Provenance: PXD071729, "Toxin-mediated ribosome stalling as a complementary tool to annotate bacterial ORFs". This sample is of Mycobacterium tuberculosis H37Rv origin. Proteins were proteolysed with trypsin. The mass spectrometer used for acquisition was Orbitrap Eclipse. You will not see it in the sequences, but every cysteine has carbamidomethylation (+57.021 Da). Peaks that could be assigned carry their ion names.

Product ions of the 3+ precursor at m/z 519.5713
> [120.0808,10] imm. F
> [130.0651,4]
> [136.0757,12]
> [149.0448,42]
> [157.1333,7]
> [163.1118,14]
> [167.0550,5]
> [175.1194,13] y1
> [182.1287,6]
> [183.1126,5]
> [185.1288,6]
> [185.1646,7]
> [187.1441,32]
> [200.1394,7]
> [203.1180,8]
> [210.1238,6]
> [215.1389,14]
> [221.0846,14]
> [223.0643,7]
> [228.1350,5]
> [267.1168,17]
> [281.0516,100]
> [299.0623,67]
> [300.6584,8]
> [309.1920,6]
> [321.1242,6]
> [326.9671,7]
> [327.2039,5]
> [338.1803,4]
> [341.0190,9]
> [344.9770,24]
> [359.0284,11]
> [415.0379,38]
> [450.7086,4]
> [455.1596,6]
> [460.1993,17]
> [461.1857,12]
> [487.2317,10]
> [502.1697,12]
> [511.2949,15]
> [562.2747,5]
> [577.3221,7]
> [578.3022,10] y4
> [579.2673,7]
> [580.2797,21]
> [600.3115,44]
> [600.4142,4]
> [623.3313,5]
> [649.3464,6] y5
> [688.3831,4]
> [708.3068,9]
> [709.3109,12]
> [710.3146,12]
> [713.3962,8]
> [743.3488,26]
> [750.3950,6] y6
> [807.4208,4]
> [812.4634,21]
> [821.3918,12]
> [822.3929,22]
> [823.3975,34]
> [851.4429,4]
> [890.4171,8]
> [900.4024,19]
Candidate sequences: {"TDDFAEGATAFQQR": "good, 90%"}
Elemental formula: C66H97N19O25
Calculated monoisotopic mass: 1555.6903 Da
Error: +1.1 ppm
Backbone bonds with an ion: 4 of 13
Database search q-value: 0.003
Organism: Mycobacterium tuberculosis
Neutral mass: 1555.692 Da
Order not shown by the fragments: T1-A8, F11-Q13